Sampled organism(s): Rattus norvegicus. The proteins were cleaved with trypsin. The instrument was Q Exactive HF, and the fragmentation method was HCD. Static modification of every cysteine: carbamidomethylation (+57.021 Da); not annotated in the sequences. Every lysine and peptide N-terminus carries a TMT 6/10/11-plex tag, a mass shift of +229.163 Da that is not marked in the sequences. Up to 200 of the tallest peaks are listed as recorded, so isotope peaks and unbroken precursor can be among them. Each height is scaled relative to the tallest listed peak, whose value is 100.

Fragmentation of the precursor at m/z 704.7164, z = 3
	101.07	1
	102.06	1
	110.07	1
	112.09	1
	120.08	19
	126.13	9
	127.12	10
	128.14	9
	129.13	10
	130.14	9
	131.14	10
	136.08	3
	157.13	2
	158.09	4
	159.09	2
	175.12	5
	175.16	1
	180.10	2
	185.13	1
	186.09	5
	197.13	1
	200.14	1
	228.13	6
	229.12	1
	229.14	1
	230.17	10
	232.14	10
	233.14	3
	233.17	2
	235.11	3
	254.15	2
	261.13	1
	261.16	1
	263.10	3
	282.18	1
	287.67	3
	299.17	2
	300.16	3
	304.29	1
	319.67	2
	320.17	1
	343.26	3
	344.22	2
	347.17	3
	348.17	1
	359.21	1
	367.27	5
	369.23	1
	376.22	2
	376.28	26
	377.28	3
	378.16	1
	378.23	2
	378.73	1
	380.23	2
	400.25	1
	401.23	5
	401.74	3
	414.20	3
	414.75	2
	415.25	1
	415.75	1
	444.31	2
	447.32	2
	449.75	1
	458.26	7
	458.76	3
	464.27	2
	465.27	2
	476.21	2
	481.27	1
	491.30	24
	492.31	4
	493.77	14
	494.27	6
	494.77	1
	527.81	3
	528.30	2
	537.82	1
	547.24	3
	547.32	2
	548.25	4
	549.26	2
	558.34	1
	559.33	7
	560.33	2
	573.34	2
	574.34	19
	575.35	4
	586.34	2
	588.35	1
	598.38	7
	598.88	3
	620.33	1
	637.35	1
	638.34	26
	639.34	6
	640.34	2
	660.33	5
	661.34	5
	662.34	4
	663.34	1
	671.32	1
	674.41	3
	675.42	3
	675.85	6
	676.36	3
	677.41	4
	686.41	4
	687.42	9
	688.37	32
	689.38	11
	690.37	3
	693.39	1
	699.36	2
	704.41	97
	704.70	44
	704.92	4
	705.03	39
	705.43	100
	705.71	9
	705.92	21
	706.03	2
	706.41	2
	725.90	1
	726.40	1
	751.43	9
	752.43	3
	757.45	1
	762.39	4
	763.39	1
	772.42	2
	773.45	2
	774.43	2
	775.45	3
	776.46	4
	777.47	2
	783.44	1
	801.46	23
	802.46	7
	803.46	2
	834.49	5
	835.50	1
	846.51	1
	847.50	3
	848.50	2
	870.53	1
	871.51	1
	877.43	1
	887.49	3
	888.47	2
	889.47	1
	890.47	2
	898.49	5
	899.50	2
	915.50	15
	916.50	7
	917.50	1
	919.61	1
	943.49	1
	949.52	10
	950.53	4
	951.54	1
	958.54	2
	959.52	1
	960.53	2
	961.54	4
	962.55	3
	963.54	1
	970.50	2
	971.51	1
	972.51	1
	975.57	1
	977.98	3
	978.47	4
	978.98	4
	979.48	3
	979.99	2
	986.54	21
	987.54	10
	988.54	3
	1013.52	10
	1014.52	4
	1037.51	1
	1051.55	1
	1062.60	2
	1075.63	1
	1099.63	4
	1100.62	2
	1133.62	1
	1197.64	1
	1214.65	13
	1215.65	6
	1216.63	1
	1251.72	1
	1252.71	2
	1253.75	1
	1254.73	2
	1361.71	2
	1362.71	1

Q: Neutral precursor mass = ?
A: The neutral mass is 2111.127 Da, from (m/z − 1.00728) × 3.

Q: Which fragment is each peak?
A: 376.28 [y1 +K], 491.30 [y2 +D], 638.34 [y3 +M[+15.9949]], 319.67 [y3++], 751.43 [y4 +L], 376.22 [y4++], 898.49 [y5 +F], 449.75 [y5++], 1013.52 [y6 +D], 1197.64 [y8 +AI], 343.26 [b1 +I], 444.31 [b2 +T], 559.33 [b3 +D], 688.37 [b4 +E], 801.46 [b5 +I], 915.50 [b6 +N], 986.54 [b7 +A], 1099.63 [b8 +I], 1214.65 [b9 +D], 1361.71 [b10 +F], 574.34 [y3-CH4SO], 620.33 [y3-H2O], 287.67 [y3-CH4SO++], 687.42 [y4-CH4SO], 344.22 [y4-CH4SO++], 834.49 [y5-CH4SO], 949.52 [y6-CH4SO], 157.13 [internal-AI-CO], 158.09 [internal-NA-CO], 185.13 [internal-AI], 186.09 [internal-NA], 200.14 [internal-IN-CO], 228.13 [internal-IN], 229.12 [internal-ID], 233.17 [internal-FL-CO], 235.11 [internal-DF-CO], 261.13 [internal-LM[+15.9949]], 261.16 [internal-FL], 263.10 [internal-DF], 299.17 [internal-INA], 300.16 [internal-AID], 414.20 [internal-NAID], 102.06 [imm E], 120.08 [imm F], 230.17 [intact tag], 126.13 [reporter ion], 127.12 [reporter ion], 128.14 [reporter ion], 129.13 [reporter ion], 130.14 [reporter ion], 131.14 [reporter ion], 229.14 [internal-IN M+1], 320.17 [y3++ M+1], 377.28 [y1 M+1], 492.31 [y2 M+1], 560.33 [b3 M+1], 639.34 [y3 M+1], 640.34 [y3 M+2], 689.38 [b4 M+1], 752.43 [y4 M+1], 802.46 [b5 M+1], 835.50 [y5-CH4SO M+1], 899.50 [y5 M+1], 916.50 [b6 M+1], 917.50 [b6 M+2], 950.53 [y6-CH4SO M+1], 951.54 [y6-CH4SO M+2], 987.54 [b7 M+1], 988.54 [b7 M+2], 1014.52 [y6 M+1], 1100.62 [b8 M+1], 1215.65 [b9 M+1], 1362.71 [b10 M+1]

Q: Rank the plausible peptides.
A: ITDEINAIDFLM[+15.9949]DK
Confidence: confident

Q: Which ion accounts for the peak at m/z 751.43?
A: You are looking at y4 at m/z 751.43, which corresponds to the last 4 residues (LMDK), charge 1+.

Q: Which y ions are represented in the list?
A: y1, y2, y3, y4, y5, y6 and y8.

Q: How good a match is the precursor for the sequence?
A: Against the calculated m/z of 704.7148, the error is +2.3 ppm.